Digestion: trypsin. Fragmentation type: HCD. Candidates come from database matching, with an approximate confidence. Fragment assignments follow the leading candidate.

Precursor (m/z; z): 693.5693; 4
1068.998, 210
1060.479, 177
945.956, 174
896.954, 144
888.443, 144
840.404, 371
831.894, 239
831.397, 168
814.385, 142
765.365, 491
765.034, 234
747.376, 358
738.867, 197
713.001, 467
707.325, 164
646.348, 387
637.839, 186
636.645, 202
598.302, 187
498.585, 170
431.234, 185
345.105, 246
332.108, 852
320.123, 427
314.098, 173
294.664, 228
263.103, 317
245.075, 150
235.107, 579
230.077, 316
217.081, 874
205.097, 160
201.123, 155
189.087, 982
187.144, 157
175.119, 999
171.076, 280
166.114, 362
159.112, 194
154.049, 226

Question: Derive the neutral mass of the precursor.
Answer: Applying (m/z − 1.00728) × 4 yields 2770.248 Da.

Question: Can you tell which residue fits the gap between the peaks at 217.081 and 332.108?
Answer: That is a gap of 115.027, so it matches aspartate (D) (residue mass 115.027).

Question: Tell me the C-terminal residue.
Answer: Arginine (R).

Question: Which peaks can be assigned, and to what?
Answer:
- y2(2+), 166.114
- y1, 175.119
- a2, 189.087
- FG internal, 205.097
- b2, 217.081
- ND internal, 230.077
- DF-CO internal, 235.107
- ED internal, 245.075
- DF internal, 263.103
- y5(2+), 294.664
- b3-H2O, 314.098
- DFG internal, 320.123
- b3, 332.108
- NDD internal, 345.105
- y11(3+), 431.234
- y13(3+), 498.585
- y16(3+), 598.302
- y17(3+), 636.645
- y11-NH3(2+), 637.839
- y11(2+), 646.348
- y19(3+), 713.001
- y13-NH3(2+), 738.867
- y13(2+), 747.376
- y21(3+), 765.034
- y21(3+)+i, 765.365
- y15-H2O(2+), 831.397
- y15-NH3(2+), 831.894
- y15(2+), 840.404
- y16-NH3(2+), 888.443
- y16(2+), 896.954
- y17-NH3(2+), 945.956
- y19-NH3(2+), 1060.479
- y19(2+), 1068.998

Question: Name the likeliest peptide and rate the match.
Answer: SEDFGVNDDLADSDARALYEAGERR
How sure: confident, 99%

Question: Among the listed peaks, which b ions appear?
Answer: b2 and b3.

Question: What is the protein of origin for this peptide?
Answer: Annexin A1 (ANXA1, Q8HZM6), residues 189 to 213 (shared; other genes: 1).

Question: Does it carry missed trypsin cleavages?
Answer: missed=2; after R16 and R24.